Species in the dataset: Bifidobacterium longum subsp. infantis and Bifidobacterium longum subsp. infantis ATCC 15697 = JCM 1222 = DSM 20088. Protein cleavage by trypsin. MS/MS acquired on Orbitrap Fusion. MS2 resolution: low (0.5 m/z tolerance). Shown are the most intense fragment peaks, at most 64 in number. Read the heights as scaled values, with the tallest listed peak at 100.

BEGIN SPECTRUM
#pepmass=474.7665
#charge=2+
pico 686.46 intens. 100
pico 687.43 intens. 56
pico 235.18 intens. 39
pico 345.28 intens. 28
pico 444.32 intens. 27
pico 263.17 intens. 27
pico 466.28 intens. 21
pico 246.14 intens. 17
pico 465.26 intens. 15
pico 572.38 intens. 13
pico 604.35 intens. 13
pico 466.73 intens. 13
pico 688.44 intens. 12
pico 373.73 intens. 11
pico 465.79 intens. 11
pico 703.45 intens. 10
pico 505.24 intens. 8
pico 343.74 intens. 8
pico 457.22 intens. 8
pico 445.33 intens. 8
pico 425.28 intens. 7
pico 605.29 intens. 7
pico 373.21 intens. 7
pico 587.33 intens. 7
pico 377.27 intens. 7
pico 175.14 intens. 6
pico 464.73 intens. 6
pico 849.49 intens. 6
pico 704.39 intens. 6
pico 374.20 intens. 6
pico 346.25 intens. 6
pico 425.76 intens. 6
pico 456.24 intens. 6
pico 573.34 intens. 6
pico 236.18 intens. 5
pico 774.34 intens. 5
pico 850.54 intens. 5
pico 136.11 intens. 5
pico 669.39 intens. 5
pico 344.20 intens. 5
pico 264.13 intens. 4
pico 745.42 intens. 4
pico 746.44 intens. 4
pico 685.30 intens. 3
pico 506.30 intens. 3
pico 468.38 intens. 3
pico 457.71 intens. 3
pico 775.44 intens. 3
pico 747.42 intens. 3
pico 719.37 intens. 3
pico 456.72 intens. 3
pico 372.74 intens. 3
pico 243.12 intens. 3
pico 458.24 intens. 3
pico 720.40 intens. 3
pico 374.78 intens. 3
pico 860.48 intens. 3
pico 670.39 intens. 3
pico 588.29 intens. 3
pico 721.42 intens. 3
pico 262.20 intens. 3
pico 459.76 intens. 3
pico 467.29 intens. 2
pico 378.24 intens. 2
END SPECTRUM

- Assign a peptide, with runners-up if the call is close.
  {"VYNQVVAR": "very strong, 99%"}

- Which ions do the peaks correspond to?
  686.46	y(6)
687.43	y(6) 13C
235.18	a(2)
345.28	y(3)
444.32	y(4)
263.17	b(2)
246.14	y(2)
572.38	y(5)
604.35	b(5)
465.79	precursor-H2O²⁺
703.45	b(6)
505.24	b(4)
343.74	y(6)²⁺
445.33	y(4) 13C
425.28	y(7)²⁺
587.33	b(5)-NH3
377.27	b(3)
175.14	y(1)
849.49	y(7)
573.34	y(5) 13C
136.11	immonium Y
669.39	y(6)-NH3
685.30	b(6)-H2O
506.30	b(4) 13C
670.39	y(6)-NH3 13C
588.29	b(5)-NH3 13C
378.24	b(3) 13C